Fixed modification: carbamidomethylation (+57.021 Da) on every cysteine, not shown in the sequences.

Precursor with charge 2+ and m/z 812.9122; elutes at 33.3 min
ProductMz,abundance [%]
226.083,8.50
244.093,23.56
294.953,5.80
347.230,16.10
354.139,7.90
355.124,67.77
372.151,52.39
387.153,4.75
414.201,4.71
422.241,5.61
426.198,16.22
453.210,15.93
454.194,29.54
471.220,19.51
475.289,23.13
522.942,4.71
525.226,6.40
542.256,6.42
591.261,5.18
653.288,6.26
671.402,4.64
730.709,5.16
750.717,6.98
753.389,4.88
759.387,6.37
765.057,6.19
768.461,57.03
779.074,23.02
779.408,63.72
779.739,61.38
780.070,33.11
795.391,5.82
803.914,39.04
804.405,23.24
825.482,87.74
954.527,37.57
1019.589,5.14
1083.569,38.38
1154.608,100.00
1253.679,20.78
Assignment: QDQVAEEGPPVQSLK
ID confidence: very high
Other candidates: -
PTMs: none
Chemical formula: C69H113N19O26
Monoisotopic mass: 1623.8104 Da
Cleavages seen: 10 of 14
Species: Homo sapiens
Precursor neutral mass: 1623.810 Da
Order taken from the database: Q1-D2, P10-V11, S13-K15
Annotated peaks: {"1154.61": "y11", "825.48": "y8", "355.12": "b3-NH3", "768.46": "y7", "372.15": "b3", "803.91": "precursor-H2O++", "1083.57": "y10", "954.53": "y9", "454.19": "b4-NH3", "244.09": "b2", "804.41": "precursor-NH3++", "475.29": "y4", "1253.68": "y12", "471.22": "b4", "347.23": "y3", "453.21": "b4-H2O", "226.08": "b2-H2O", "354.14": "b3-H2O", "542.26": "b5", "525.23": "b5-NH3", "653.29": "b6-H2O", "422.24": "int(PPVQ)", "387.15": "int(AEEG)", "414.20": "int(DQVA)", "671.40": "y6"}

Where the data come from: The sample was taken from Homo sapiens. Fragmented using HCD.